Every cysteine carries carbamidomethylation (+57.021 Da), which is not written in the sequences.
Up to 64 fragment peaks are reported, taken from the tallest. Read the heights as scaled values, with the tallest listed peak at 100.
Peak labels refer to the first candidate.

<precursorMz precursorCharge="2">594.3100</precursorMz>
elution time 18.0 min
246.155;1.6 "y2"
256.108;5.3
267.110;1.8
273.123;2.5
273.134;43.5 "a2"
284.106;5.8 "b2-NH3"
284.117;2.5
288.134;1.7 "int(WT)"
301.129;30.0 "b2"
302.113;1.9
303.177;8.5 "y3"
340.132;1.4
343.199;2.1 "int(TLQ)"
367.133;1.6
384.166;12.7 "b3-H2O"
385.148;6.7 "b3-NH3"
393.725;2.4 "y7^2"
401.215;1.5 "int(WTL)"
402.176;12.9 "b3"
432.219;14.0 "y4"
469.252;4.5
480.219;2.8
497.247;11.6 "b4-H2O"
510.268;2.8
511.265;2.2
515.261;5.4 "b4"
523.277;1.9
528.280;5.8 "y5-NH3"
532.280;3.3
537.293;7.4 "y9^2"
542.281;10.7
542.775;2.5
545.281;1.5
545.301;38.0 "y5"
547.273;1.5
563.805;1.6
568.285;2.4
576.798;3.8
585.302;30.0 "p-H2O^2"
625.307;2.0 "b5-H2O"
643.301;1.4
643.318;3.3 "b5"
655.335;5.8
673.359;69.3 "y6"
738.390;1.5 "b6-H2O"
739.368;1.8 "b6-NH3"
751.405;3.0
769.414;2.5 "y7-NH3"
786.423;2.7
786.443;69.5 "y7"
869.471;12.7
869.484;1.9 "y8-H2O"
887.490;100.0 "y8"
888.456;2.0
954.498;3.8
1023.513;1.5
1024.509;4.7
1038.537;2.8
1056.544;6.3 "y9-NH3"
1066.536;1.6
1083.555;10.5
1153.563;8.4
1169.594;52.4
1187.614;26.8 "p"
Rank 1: NWTLQLEGAR
Match probability: 99%
Formula: C52H82N16O16 | Calculated monoisotopic mass: 1186.6095 Da | Error: -3.4 ppm | Backbone bonds with an ion: 8 of 9 | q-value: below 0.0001 | Taxon: Akkermansia muciniphila | Observed mass: 1186.605 Da | Residues the ladder does not order: A9-R10

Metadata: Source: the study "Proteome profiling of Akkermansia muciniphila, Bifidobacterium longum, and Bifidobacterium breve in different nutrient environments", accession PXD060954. The material is from Akkermansia muciniphila ATCC BAA-835. Cell pellets lysed in 8 M urea, reduced, FASP alkylation and trypsin digestion, C18 ZipTip desalting; nanoElute C18 (25 cm Aurora) separation on a timsTOF Pro in positive DDA-PASEF mode; spectral counting (NSAF) quantification. Sample conditions: strain: ATCC BAA-835; treatment: monoculture; medium: BHI base medium; material: cell pellet; time: 24 h. Peptides were generated by digestion with trypsin. MS instrument: timsTOF Pro.